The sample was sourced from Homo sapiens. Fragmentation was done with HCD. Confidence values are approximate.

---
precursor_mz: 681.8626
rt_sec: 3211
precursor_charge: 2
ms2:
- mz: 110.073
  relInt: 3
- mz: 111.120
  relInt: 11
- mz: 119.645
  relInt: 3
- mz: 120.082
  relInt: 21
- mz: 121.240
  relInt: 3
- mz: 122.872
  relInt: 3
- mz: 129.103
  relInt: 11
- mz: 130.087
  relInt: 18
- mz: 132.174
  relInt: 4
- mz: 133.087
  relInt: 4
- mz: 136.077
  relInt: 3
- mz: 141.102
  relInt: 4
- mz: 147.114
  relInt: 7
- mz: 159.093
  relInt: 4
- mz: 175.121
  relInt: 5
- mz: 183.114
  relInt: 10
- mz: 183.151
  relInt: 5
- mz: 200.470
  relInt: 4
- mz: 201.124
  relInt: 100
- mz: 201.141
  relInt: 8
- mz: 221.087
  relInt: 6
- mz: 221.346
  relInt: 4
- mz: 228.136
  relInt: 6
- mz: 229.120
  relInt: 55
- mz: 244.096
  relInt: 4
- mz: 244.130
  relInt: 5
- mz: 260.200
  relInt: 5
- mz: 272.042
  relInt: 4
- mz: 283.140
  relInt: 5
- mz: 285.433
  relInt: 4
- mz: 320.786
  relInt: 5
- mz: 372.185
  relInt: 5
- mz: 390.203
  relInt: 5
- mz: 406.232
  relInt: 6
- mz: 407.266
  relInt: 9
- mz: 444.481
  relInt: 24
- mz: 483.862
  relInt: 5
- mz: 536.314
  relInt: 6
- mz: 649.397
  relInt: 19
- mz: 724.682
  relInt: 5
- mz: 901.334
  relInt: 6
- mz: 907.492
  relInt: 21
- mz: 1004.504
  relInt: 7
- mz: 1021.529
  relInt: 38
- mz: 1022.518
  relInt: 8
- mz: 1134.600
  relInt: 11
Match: DLLNQ[Deamidated]EIEFLK
Assignment confidence: almost certain
Calculated mass: 1361.7078 Da
Share of listed intensity explained: 68%
Backbone bonds with an ion: 8 of 10
Taxon: Homo sapiens
Precursor neutral mass: 1361.711 Da
Residues the ladder does not order: D1-L2, Q5-E6
Annotated peaks: imm F (120.082) | y1-H2O (129.103) | y1-NH3 (130.087) | y1 (147.114) | a2 (201.124) | internal LN (228.136) | b2 (229.120) | internal NQ[Deamidated] (244.096) | y2 (260.200) | internal IEF (390.203) | y3 (407.266) | y4 (536.314) | y5 (649.397) | y7 (907.492) | y8-NH3 (1004.504) | y8 (1021.529) | y9 (1134.600)